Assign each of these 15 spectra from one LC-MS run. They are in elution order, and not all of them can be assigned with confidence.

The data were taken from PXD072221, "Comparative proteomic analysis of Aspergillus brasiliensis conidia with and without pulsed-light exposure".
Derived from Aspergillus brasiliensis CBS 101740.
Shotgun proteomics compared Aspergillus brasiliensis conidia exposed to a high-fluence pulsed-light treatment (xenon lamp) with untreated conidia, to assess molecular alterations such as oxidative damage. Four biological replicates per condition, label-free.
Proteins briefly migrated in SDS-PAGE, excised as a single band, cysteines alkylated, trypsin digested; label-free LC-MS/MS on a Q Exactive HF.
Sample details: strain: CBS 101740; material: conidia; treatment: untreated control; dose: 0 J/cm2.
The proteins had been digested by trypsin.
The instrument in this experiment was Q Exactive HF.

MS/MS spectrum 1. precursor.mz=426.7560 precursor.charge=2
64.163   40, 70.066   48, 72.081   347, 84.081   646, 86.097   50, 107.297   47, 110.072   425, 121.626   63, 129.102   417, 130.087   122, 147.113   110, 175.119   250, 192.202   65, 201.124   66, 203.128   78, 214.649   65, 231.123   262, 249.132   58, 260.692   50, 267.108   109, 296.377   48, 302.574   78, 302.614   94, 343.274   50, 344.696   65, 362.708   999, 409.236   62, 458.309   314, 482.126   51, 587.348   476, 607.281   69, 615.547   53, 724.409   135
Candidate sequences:
1. KHEAVIR (confidence 85%)
Matched peaks: 72.081 (Imm-V), 84.081 (Imm-K-NH3), 86.097 (Imm-L/I), 110.072 (Imm-H), 175.119 (y1), 249.132 (b2-NH3), 267.108 (internal HE), 362.708 (y6 2+), 458.309 (y4), 587.348 (y5), 724.409 (y6)

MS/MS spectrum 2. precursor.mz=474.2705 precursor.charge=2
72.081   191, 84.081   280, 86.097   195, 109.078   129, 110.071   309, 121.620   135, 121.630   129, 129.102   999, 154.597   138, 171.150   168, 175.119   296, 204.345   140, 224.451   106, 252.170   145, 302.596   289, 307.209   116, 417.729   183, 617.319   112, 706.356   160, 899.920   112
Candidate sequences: unidentified

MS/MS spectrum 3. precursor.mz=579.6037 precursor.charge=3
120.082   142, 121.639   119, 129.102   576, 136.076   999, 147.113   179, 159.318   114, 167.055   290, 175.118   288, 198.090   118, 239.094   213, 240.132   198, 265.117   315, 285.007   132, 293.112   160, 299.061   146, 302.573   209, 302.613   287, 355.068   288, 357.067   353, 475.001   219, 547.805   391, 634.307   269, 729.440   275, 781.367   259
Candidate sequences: no peptide assigned

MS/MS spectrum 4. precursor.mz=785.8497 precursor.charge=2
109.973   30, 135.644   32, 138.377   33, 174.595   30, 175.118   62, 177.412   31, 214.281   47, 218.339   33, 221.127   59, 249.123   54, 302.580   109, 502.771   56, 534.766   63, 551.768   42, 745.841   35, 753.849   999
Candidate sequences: unknown

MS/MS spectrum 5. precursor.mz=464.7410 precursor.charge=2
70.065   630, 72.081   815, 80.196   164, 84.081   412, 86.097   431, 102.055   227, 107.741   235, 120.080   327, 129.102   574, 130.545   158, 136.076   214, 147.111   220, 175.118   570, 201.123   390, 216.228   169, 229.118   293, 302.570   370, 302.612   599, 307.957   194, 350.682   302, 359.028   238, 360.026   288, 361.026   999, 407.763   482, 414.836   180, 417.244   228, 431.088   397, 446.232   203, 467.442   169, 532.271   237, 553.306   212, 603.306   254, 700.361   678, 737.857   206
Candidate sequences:
1. VEPADIER (confidence 90%)
Matched peaks: 70.065 (Imm-P), 72.081 (Imm-V), 86.097 (Imm-L/I), 102.055 (Imm-E), 175.118 (y1), 201.123 (a2), 229.118 (b2), 350.682 (y6 2+), 417.244 (y3), 532.271 (y4), 603.306 (y5), 700.361 (y6)

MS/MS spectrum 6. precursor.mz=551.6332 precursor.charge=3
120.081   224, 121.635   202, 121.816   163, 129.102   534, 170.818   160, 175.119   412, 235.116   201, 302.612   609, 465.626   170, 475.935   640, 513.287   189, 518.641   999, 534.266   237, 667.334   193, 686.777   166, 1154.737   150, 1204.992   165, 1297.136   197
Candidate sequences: unknown

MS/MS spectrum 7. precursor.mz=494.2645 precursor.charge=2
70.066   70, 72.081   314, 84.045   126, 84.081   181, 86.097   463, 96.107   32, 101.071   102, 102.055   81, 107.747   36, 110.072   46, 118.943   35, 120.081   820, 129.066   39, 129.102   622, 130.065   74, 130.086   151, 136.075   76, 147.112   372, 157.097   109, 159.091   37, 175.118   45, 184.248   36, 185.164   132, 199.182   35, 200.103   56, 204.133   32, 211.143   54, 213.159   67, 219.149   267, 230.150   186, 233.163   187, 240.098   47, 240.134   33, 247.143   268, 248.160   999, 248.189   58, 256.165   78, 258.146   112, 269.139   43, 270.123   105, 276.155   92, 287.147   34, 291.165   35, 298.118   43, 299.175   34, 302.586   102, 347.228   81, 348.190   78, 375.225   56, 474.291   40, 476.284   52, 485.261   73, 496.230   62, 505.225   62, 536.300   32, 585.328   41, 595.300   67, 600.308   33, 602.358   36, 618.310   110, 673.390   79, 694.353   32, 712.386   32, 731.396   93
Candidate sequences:
1. QWAQVVEK (confidence 95%)
Matched peaks: 72.081 (Imm-V), 84.045 (Imm-E-H2O), 84.081 (Imm-K-NH3), 101.071 (a1), 102.055 (Imm-E), 129.102 (y1-H2O), 130.086 (y1-NH3), 147.112 (y1), 159.091 (Imm-W), 258.146 (y2-H2O), 276.155 (y2), 287.147 (a2), 298.118 (b2-NH3), 299.175 (internal AQV), 375.225 (y3), 474.291 (y4), 485.261 (prec-H2O 2+), 496.230 (b4-H2O), 585.328 (y5-NH3), 595.300 (b5-H2O), 602.358 (y5), 673.390 (y6), 712.386 (b6)

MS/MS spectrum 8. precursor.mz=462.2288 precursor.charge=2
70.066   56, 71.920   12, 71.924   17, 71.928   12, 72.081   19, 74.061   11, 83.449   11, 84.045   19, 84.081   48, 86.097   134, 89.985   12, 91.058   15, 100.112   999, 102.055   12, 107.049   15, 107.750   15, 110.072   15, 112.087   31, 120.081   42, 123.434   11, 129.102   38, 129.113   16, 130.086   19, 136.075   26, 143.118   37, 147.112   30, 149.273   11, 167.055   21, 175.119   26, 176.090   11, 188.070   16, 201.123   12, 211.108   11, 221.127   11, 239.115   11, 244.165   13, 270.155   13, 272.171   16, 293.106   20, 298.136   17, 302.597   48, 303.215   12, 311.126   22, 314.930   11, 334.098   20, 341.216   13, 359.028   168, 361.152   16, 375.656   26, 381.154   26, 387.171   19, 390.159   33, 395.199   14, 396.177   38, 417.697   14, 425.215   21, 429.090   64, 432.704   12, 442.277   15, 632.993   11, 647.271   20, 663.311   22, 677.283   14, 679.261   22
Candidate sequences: unidentified

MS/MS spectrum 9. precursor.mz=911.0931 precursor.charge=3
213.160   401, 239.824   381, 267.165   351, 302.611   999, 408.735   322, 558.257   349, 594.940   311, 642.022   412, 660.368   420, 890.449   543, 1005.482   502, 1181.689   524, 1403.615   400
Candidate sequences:
1. IVDEEAVTKNDNPDADDTEAVVSER (confidence 60%)
Matched peaks: 213.160 (b2), 660.368 (y6), 890.449 (y8), 1005.482 (y9), 1403.615 (y13)

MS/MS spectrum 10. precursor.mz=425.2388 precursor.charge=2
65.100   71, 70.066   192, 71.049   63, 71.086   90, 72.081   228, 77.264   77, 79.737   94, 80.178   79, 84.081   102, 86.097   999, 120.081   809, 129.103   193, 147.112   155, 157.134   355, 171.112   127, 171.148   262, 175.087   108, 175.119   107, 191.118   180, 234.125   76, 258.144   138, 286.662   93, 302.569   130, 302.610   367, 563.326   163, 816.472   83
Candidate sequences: none found

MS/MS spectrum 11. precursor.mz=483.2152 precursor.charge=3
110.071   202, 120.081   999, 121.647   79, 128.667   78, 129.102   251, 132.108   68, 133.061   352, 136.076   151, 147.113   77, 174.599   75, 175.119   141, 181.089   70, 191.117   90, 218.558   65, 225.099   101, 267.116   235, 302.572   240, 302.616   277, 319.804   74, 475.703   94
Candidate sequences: no peptide assigned

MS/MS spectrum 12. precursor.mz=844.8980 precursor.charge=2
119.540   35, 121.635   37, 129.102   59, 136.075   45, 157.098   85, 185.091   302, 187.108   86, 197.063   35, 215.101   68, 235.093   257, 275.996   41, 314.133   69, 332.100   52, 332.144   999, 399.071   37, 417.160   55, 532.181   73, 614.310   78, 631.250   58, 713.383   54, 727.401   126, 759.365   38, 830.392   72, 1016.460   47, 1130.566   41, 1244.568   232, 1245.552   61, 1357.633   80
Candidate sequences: none found

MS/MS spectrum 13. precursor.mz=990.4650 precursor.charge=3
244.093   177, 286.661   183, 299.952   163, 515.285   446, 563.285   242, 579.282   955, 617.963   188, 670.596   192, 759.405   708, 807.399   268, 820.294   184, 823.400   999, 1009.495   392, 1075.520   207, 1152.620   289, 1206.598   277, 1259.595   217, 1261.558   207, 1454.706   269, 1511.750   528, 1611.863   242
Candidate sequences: unassigned

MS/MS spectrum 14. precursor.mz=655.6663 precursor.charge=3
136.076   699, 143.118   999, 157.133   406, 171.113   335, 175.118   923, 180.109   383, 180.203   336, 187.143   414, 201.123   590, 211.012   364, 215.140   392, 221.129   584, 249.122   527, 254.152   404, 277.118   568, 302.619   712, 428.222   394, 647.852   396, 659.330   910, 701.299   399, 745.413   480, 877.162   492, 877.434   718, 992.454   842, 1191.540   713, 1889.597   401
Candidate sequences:
1. GLTFELIAQDAFAFHER (confidence 90%)
Matched peaks: 143.118 (a2), 171.113 (b2), 175.118 (y1), 187.143 (internal LT-CO), 215.140 (internal LT), 221.129 (internal TF-CO), 249.122 (internal TF), 254.152 (b3-H2O), 277.118 (internal FE), 659.330 (y5), 877.434 (y7), 992.454 (y8), 1191.540 (y10)

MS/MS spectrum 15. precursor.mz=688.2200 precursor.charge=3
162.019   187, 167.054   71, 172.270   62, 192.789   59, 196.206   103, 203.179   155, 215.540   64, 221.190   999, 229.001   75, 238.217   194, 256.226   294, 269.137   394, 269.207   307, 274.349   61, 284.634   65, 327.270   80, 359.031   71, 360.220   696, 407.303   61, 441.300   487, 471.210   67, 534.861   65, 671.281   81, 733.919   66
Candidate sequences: no peptide assigned